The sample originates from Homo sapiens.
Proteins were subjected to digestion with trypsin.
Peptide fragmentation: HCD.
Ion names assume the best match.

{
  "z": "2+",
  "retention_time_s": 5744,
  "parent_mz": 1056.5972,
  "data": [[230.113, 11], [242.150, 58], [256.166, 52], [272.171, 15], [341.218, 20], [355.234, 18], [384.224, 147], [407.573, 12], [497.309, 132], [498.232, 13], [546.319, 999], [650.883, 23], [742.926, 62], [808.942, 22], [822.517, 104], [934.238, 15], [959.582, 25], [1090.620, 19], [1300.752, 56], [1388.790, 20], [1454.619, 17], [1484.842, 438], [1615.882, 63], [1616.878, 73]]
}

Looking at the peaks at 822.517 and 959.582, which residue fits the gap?
The gap amounts to 137.065; the matching residue is histidine (H) at residue mass 137.059.

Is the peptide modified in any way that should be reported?
Reportable modification: yes; carbamylation on the N-terminus.

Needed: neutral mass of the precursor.
From (m/z − 1.00728) × 2 we get 2111.180 Da.

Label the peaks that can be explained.
272.171 [y_2 +PR]; 822.517 [y_7]; 959.582 [y_8 +H]; 1090.620 [y_9 +M]; 1300.752 [y_11 +PI]; 650.883 [y_11++]; 1484.842 [y_13 +PS]; 742.926 [y_13++]; 1615.882 [y_14 +M]; 256.166 [b_2 +[Carbamyl]-VI]; 384.224 [b_3 +Q]; 497.309 [b_4 +L]; 242.150 [IQ internal]; 341.218 [ILN internal]; 355.234 [IQL internal]; 1616.878 [y_14 iso1]

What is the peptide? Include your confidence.
  [Carbamyl]-VIQLMPSPIMHPLILNPR | 99%

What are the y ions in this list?
y2, y7, y8, y9, y11, y13 and y14.

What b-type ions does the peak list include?
b2, b3 and b4.

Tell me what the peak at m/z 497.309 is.
Peak m/z 497.309 -> b_4: the first 4 residues (VIQL), charge 1+.

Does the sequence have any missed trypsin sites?
None were missed.